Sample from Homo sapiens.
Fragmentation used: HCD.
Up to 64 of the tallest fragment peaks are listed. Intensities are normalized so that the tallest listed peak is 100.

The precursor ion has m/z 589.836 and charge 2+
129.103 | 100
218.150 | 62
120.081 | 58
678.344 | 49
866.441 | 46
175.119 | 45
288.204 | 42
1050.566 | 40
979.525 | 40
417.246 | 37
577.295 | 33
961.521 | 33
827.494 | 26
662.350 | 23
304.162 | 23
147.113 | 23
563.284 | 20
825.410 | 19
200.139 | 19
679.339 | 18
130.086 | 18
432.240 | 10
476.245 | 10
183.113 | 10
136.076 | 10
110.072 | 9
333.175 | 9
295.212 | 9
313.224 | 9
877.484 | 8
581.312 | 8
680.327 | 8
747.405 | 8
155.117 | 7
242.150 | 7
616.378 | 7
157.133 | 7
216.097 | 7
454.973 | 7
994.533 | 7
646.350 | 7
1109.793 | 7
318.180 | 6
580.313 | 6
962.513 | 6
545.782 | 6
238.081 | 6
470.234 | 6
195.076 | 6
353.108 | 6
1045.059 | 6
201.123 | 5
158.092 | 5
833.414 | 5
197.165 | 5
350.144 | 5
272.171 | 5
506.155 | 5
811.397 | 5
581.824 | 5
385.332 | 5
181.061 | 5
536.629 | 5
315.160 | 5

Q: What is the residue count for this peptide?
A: Peptide length = 11 residues.

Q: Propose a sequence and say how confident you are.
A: KAIGFVMVDAK 99%

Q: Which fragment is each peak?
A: 147.113 [y1]; 218.150 [y2]; 333.175 [y3]; 432.240 [y4]; 563.284 [y5]; 662.350 [y6]; 866.441 [y8]; 979.525 [y9]; 1050.566 [y10]; 200.139 [b2]; 313.224 [b3]; 616.378 [b6]; 961.521 [b9]; 129.103 [y1-H2O]; 130.086 [y1-NH3]; 201.123 [y2-NH3]; 315.160 [y3-H2O]; 183.113 [b2-NH3]; 295.212 [b3-H2O]; 581.312 [parent-NH3²⁺]; 242.150 [AIG internal]; 304.162 [GFV internal]; 318.180 [IGF internal]; 417.246 [IGFV internal]; 120.081 [imm(F)]

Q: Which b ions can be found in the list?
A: b2, b3, b6 and b9.

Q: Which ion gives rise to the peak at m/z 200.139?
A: m/z 200.139 is labelled b2, which refers to the first 2 residues (KA), charge 1+.

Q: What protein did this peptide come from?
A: Calsequestrin-2 (CASQ2, O14958), residues 87 to 97.

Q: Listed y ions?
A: y1, y2, y3, y4, y5, y6, y8, y9 and y10.